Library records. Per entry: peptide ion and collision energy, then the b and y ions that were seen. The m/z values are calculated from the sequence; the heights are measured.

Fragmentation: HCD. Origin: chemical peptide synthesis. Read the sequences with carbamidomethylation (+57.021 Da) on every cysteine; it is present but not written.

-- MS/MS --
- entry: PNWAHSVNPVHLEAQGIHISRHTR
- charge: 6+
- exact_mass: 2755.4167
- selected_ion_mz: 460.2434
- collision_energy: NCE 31
|Ion m/z|Rel. Int.|Annotation|
|---:|---:|---:|
|552.301|100|y14+++|
|702.876|82|y12++|
|638.355|60|y11++|
|759.418|57|y13++|
|538.807|48|y9++|
|385.225|36|y6++|
|175.119|34|y1|
|302.839|34|y7+++|
|827.948|30|y14++|
|602.837|29|y10++|
|212.103|27|b2|
|453.714|23|b8++|
|617.675|20|y16+++|
|413.226|16|y3|
|502.241|16|b9++|
|347.159|15|b6++|
|906.422|15|b8|
|518.260|14|b14+++|
|303.643|13|b5++|
|655.689|13|y17+++|
|656.359|13|y5|
|510.297|10|y8++|
|469.219|9|b4|
|585.324|9|y15+++|
|328.683|8|y5++|
|792.379|8|b7|
|396.693|7|b7++|
|776.886|7|b14++|
|877.482|7|y15++|
|276.167|6|y2|
|398.182|6|b3|
|413.872|6|b11+++|
|494.581|6|b13+++|
|620.305|6|b11++|
|769.443|6|y6|
|359.541|5|y9+++|
|451.567|4|b12+++|
|663.334|4|b18+++|

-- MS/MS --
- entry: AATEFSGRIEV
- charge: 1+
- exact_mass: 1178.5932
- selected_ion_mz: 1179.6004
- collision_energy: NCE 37
|Ion m/z|Rel. Int.|Annotation|
|---:|---:|---:|
|820.395|100|b8|
|244.129|90|b3|
|807.436|69|y7|
|373.172|66|b4|
|520.240|45|b5|
|1062.521|45|b10|
|143.081|34|b2|
|660.367|28|y6|
|516.314|24|y4|
|573.336|24|y5|

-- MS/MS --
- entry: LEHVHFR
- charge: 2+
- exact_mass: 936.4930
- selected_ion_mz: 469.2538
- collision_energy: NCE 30
|Ion m/z|Rel. Int.|Annotation|
|---:|---:|---:|
|348.190|100|y5++|
|459.246|54|y3|
|558.315|46|y4|
|695.374|35|y5|
|380.193|26|b3|
|412.712|15|y6++|
|175.119|12|y1|
|322.187|11|y2|
|824.416|8|y6|
|243.134|6|b2|
|479.261|5|b4|
|616.320|3|b5|
|279.661|1|y4++|

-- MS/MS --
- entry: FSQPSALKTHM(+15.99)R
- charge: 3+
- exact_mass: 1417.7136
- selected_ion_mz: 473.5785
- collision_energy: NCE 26
|Ion m/z|Rel. Int.|Annotation|
|---:|---:|---:|
|528.785|100|y9++|
|636.330|39|y11++|
|235.108|9|b2|
|480.258|8|y8++|
|592.814|8|y10++|
|560.261|6|y4|
|688.356|5|y5|
|1056.562|4|y9|
|480.761|3|b9++|
|401.224|2|y6++|
|436.742|2|y7++|
|175.119|1|y1|
|363.166|1|b3|
|459.213|1|y3|
|801.440|1|y6|

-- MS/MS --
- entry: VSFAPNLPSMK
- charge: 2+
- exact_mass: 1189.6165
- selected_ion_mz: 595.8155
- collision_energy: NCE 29
|Ion m/z|Rel. Int.|Annotation|
|---:|---:|---:|
|786.418|100|y7|
|393.713|43|y7++|
|462.238|35|y4|
|857.455|27|y8|
|1004.523|22|y9|
|1091.555|15|y10|
|187.108|13|b2|
|334.176|13|b3|
|429.231|7|y8++|
|405.213|6|b4|
|575.322|6|y5|
|689.365|6|y6|
|147.113|2|y1|
|365.185|2|y3|

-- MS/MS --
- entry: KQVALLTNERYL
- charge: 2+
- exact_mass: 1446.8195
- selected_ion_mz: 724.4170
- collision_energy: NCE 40
|Ion m/z|Rel. Int.|Annotation|
|---:|---:|---:|
|1092.605|100|y9|
|1191.673|84|y10|
|908.484|80|y7|
|795.400|73|y6|
|1021.568|55|y8|
|451.266|52|y3|
|257.161|41|b2|
|356.229|27|b3|
|1319.732|23|y11|
|694.352|20|y5|
|580.309|16|y4|
|427.266|14|b4|
|295.165|11|y2|
|540.350|9|b5|
|653.434|2|b6|

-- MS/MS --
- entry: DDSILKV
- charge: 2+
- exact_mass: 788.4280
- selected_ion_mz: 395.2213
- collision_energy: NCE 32
|Ion m/z|Rel. Int.|Annotation|
|---:|---:|---:|
|246.181|100|y2|
|359.265|62|y3|
|231.061|61|b2|
|118.086|40|y1|
|559.381|32|y5|
|318.093|29|b3|
|472.349|12|y4|
|674.408|4|y6|
|431.177|3|b4|

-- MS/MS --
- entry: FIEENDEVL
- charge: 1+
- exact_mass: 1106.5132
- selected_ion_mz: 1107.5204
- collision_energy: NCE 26
|Ion m/z|Rel. Int.|Annotation|
|---:|---:|---:|
|877.357|100|b7|
|976.426|86|b8|
|748.315|71|b6|
|519.245|36|b4|
|847.368|33|y7|
|390.202|31|b3|
|261.160|27|b2|
|633.288|26|b5|
|718.325|17|y6|
|589.283|7|y5|